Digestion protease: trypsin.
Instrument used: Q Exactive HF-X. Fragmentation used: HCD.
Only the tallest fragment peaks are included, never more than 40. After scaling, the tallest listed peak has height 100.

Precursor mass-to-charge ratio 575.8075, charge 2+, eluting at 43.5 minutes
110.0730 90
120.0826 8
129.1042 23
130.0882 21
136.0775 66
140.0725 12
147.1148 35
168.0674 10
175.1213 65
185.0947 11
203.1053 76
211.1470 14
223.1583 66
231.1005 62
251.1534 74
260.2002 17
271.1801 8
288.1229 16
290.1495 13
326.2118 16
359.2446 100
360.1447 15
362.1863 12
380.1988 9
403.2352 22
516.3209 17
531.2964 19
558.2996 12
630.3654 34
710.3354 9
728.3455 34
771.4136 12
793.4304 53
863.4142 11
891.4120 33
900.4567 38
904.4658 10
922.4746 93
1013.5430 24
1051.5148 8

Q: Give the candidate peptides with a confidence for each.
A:
1) HLEFSNYIK | 0.99

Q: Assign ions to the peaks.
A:
110.0730	immonium H
120.0826	immonium F
129.1042	y1-H2O
130.0882	y1-NH3
136.0775	immonium Y
147.1148	y1
223.1583	a2
251.1534	b2
260.2002	y2
362.1863	b3-H2O
380.1988	b3
710.3354	b6-H2O
728.3455	b6
771.4136	y6
863.4142	a7
891.4120	b7
900.4567	y7
1013.5430	y8